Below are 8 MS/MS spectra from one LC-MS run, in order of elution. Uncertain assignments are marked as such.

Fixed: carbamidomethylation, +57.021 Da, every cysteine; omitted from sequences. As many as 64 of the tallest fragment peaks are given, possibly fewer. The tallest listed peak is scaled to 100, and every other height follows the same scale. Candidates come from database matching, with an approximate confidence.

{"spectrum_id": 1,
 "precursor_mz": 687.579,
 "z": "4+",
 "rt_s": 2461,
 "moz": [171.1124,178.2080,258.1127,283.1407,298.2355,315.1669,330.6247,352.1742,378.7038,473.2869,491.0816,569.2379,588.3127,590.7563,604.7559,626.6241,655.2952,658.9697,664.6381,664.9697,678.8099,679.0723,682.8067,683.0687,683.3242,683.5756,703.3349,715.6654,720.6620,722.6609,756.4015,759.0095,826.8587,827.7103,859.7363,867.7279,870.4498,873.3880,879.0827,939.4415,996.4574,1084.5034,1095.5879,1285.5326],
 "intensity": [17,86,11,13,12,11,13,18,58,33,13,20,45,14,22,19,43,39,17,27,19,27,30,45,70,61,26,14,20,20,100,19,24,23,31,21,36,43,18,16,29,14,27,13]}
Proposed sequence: AVGDKLPECEAVCGKPKNPADAVQR with a calcium ion in place of two protons (+37.947 Da); the site is not settled
Conf.: 40%
Measured neutral mass: 2746.287 Da
Marked peaks: 473.2869 [y4] | 588.3127 [y5] | 756.4015 [y7] | 378.7038 [y7++] | 870.4498 [y8] | 1095.5879 [y10] | 859.7363 [y23+++] | 171.1124 [b2] | 569.2379 [b10++] | 604.7559 [b11++] | 826.8587 [b15++] | 939.4415 [b17++] | 626.6241 [b17+++] | 996.4574 [b18++] | 664.6381 [b18+++] | 720.6620 [b20+++] | 759.0095 [b21+++] | 683.0687 [p-H2O++++] | 683.3242 [p-NH3++++] | 283.1407 [int. NPA] | 664.9697 [b18+++ 13C] | 683.5756 [p-NH3++++ 13C]

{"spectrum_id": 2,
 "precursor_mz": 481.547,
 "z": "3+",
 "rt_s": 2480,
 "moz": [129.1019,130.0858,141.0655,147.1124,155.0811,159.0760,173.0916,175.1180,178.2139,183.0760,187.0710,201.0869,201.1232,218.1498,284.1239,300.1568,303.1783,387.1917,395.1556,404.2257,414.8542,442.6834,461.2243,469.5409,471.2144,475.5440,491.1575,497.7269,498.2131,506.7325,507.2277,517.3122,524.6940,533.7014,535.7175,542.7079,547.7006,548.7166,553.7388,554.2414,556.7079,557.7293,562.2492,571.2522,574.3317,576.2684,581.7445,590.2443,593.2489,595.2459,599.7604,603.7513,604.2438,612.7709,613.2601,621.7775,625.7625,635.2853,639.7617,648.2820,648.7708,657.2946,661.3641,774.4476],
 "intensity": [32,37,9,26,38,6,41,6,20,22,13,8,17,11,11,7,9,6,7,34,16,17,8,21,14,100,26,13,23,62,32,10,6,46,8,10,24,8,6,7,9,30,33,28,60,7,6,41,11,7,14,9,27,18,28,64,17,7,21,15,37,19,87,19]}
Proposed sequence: none found
Measured neutral mass: 1441.619 Da

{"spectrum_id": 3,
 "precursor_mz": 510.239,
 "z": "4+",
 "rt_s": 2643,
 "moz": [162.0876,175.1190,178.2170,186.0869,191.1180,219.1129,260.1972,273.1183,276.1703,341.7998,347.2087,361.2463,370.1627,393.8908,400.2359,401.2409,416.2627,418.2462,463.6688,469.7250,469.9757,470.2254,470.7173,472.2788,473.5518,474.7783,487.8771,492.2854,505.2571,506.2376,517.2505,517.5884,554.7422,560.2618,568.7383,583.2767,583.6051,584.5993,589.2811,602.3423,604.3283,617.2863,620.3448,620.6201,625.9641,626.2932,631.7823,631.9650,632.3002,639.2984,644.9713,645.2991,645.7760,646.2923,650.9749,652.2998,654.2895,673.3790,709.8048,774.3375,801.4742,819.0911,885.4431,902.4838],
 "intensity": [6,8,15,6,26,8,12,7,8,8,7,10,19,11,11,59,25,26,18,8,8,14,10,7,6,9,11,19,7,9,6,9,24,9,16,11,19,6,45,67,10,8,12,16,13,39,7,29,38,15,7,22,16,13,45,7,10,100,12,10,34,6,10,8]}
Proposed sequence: SGQSEDRQPLPGQQMTLK with a calcium ion in place of two protons (+37.947 Da); the site is not settled
Conf.: 90%
Measured neutral mass: 2036.927 Da
Marked peaks: 260.1972 [y2] | 361.2463 [y3] | 492.2854 [y4] | 620.3448 [y5] | 902.4838 [y8] | 589.2811 [y15+++] | 631.9650 [y16+++] | 650.9749 [y17+++] | 273.1183 [b3] | 463.6688 [b8++] | 568.7383 [b10++] | 645.7760 [b12++] | 709.8048 [b13++] | 632.3002 [y16+++ 13C]

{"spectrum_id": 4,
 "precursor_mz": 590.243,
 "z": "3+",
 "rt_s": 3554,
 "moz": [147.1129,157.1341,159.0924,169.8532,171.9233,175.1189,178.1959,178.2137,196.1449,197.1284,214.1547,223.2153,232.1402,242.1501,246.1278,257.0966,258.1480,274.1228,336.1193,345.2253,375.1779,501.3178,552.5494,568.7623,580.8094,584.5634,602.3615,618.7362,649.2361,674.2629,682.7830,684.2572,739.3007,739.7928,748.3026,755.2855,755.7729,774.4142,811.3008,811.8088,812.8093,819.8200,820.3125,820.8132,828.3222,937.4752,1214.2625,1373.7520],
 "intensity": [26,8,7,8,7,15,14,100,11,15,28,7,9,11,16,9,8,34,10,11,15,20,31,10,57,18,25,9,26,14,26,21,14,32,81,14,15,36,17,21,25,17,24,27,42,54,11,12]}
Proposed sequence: LCMGPSPNLCEPNNK with a calcium ion in place of two protons (+37.947 Da) (unlocalised)
Conf.: 35%
Measured neutral mass: 1767.707 Da
Marked peaks: 147.1129 [y1] | 682.7830 [y12++] | 748.3026 [y13++] | 828.3222 [y14++] | 552.5494 [y14+++] | 274.1228 [b2] | 739.3007 [y13-H2O++] | 739.7928 [y13-NH3++] | 246.1278 [a2] | 584.5634 [p-NH3+++]

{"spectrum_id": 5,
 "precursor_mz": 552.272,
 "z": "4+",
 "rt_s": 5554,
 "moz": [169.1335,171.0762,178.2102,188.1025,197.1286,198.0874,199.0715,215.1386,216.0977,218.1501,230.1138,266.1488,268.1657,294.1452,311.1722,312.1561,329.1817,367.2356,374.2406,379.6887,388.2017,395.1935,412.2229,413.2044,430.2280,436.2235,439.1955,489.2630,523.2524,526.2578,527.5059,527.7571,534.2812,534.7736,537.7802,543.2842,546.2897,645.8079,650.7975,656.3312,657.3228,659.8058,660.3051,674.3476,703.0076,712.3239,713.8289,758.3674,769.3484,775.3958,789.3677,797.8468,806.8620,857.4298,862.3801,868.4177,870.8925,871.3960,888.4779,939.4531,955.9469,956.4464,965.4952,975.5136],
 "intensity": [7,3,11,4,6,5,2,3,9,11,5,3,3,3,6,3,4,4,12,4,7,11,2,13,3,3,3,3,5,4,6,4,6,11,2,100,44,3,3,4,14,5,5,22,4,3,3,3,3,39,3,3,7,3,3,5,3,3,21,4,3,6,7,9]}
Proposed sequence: VPVAVQGEDAVQSLTQGDGVAK and a calcium ion in place of two protons (+37.947 Da), position not fixed by the fragments
Conf.: 90%
Measured neutral mass: 2205.059 Da
Marked peaks: 218.1501 [y2] | 374.2406 [y4] | 489.2630 [y5] | 546.2897 [y6] | 674.3476 [y7] | 775.3958 [y8] | 388.2017 [y8++] | 888.4779 [y9] | 975.5136 [y10] | 713.8289 [y14++] | 806.8620 [y16++] | 870.8925 [y17++] | 955.9469 [y19++] | 527.5059 [y21++++] | 197.1286 [b2] | 367.2356 [b4] | 656.3312 [y7-H2O] | 657.3228 [y7-NH3] | 758.3674 [y8-NH3] | 379.6887 [y8-NH3++] | 543.2842 [y11-H2O++] | 769.3484 [y15-H2O++] | 862.3801 [y17-NH3++] | 169.1335 [a2] | 188.1025 [int. QS-CO] | 198.0874 [int. QS-H2O] | 215.1386 [int. LT] | 216.0977 [int. QS] | 230.1138 [int. TQ] | 268.1657 [int. PVA] | 311.1722 [int. QSL-H2O] | 329.1817 [int. QSL] | 430.2280 [int. QSLT] | 527.7571 [y21++++ 13C] | 871.3960 [y17++ 13C] | 956.4464 [y19++ 13C]

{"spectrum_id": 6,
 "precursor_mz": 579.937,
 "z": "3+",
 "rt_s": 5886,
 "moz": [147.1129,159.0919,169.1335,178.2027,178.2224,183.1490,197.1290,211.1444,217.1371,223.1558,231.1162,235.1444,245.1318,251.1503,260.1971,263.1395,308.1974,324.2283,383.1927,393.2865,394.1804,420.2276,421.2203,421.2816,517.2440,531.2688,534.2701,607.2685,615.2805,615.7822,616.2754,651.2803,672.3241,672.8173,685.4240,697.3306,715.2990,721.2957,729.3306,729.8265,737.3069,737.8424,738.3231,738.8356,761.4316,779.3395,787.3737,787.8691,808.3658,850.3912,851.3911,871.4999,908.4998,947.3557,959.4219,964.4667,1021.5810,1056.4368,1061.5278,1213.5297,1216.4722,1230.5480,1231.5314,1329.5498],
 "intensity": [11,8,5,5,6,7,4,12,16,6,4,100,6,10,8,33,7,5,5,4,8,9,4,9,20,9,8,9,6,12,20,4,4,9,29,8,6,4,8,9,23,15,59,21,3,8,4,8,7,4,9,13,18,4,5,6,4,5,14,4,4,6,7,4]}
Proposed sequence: YVMLPVADQYNCIK with an aluminium ion in place of three protons (+23.958 Da); the site is not settled
Conf.: 90%
Measured neutral mass: 1736.789 Da
Marked peaks: 147.1129 [y1] | 260.1971 [y2] | 420.2276 [y3] | 534.2701 [y4] | 697.3306 [y5] | 1231.5314 [y10] | 616.2754 [y10++] | 672.8173 [y11++] | 787.8691 [y13++] | 263.1395 [b2] | 394.1804 [b3] | 517.2440 [y4-NH3] | 808.3658 [y6-NH3] | 947.3557 [y7-NH3] | 1213.5297 [y10-H2O] | 607.2685 [y10-H2O++] | 729.3306 [y12-H2O++] | 729.8265 [y12-NH3++] | 245.1318 [b2-H2O] | 235.1444 [a2] | 169.1335 [int. PV-CO] | 183.1490 [int. LP-CO] | 197.1290 [int. PV] | 211.1444 [int. LP] | 231.1162 [int. VM]

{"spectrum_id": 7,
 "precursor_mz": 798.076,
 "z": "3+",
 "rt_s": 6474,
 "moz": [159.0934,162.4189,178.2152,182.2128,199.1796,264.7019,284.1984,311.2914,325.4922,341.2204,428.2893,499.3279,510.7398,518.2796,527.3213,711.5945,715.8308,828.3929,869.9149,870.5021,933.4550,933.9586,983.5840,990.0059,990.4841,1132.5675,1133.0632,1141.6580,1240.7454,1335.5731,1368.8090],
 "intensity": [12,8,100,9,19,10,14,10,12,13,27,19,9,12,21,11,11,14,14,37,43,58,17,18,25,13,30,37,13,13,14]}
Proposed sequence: KGEVLPLPEANFPSFPLPHHK plus a calcium ion in place of two protons (+37.947 Da), site not determined
Conf.: 40%
Measured neutral mass: 2391.206 Da
Marked peaks: 518.2796 [y4] | 828.3929 [y14++] | 933.4550 [y16++] | 990.0059 [y17++] | 1132.5675 [y20++] | 527.3213 [b5] | 499.3279 [a5] | 933.9586 [y16++ 13C] | 1133.0632 [y20++ 13C]

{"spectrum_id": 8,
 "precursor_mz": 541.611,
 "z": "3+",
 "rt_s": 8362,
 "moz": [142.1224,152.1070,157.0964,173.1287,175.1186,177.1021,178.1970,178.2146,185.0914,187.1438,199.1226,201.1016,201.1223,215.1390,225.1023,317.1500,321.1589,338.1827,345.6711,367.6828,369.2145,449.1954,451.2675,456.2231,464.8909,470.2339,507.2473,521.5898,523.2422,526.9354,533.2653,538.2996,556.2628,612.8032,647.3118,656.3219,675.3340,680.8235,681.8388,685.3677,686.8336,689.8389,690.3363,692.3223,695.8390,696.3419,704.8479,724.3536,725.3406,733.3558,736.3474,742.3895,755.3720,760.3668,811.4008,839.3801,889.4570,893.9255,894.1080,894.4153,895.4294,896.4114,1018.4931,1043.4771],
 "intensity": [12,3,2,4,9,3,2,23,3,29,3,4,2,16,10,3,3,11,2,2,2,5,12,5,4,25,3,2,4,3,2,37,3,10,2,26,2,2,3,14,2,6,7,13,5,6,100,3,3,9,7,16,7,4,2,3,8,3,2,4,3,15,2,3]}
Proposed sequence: ITPSLAEFGFSLYR with a sodium ion in place of a proton (+21.982 Da) (unlocalised)
Conf.: 90%
Measured neutral mass: 1621.811 Da
Marked peaks: 175.1186 [y1] | 338.1827 [y2] | 451.2675 [y3] | 538.2996 [y4] | 685.3677 [y5] | 742.3895 [y6] | 889.4570 [y7] | 556.2628 [y9++] | 612.8032 [y10++] | 656.3219 [y11++] | 704.8479 [y12++] | 470.2339 [y12+++] | 755.3720 [y13++] | 215.1390 [b2] | 321.1589 [y2-NH3] | 647.3118 [y11-H2O++] | 695.8390 [y12-H2O++] | 696.3419 [y12-NH3++] | 187.1438 [a2] | 157.0964 [int. PS-CO] | 173.1287 [int. SL-CO] | 185.0914 [int. PS] | 201.1223 [int. SL] | 369.2145 [int. PSLA]

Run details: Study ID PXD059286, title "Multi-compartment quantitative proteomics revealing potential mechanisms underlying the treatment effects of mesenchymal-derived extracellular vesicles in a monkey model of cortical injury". Origin (species): Macaca mulatta. Recorded for this sample: material: depleted plasma; health: cortical injury of primary motor cortex; time: 14 days after injury (before second infusion). Peptides were generated by digestion with trypsin. For these measurements the instrument was Orbitrap Fusion Lumos and fragmentation was done by HCD.